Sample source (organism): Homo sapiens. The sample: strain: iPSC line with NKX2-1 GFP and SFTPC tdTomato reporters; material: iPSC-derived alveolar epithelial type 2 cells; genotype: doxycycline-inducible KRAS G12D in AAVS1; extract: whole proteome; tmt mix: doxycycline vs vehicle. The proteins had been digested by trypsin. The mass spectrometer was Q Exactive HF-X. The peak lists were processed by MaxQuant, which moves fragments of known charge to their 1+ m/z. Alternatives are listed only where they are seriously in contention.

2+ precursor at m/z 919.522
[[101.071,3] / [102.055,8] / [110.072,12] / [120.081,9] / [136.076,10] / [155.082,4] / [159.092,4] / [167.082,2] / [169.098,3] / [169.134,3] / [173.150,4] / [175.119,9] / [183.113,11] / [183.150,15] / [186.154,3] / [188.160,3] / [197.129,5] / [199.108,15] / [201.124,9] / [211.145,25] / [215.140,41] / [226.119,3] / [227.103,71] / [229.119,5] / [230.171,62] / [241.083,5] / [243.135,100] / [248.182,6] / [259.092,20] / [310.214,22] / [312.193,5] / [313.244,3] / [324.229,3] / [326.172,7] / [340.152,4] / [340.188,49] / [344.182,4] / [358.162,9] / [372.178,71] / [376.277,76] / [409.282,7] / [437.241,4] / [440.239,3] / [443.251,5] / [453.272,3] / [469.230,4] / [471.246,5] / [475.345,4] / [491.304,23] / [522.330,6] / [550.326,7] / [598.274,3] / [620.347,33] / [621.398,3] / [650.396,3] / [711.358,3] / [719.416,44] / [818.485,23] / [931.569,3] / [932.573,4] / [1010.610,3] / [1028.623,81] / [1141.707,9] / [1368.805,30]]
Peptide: IEEVPELPLVVEDK[TMT6plex] - 99%
Elemental formula: C81[13C]4H141N16[15N]O27
Theoretical neutral mass: 1837.0287 Da
Share of listed intensity explained: 85%
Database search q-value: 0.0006
Protein: Large ribosomal subunit protein uL4 (RPL4, P36578)
Protein positions: 144-157
Taxon: Homo sapiens
Observed mass: 1837.029 Da
Fragment annotation: [(102.055, "immonium E"), (169.134, "internal VP-CO"), (183.150, "internal LP-CO"), (197.129, "internal VP"), (199.108, "internal PE-CO"), (201.124, "internal EV-CO"), (211.145, "internal LP"), (215.140, "a2"), (227.103, "internal PE"), (229.119, "internal EV"), (230.171, "cleaved tag"), (241.083, "internal EE-H2O"), (243.135, "b2"), (259.092, "internal EE"), (310.214, "internal PLV"), (324.229, "internal LPL"), (326.172, "internal EVP"), (340.152, "internal EEV-H2O"), (340.188, "internal PEL"), (344.182, "a3"), (358.162, "internal EEV"), (372.178, "b3"), (376.277, "y1"), (409.282, "internal PLVV"), (437.241, "internal PELP"), (443.251, "a4"), (453.272, "internal ELPL"), (471.246, "b4"), (491.304, "y2"), (550.326, "internal PELPL"), (620.347, "y3"), (719.416, "y4"), (818.485, "y5"), (931.569, "y6"), (1010.610, "y7-H2O"), (1028.623, "y7"), (1141.707, "y8")]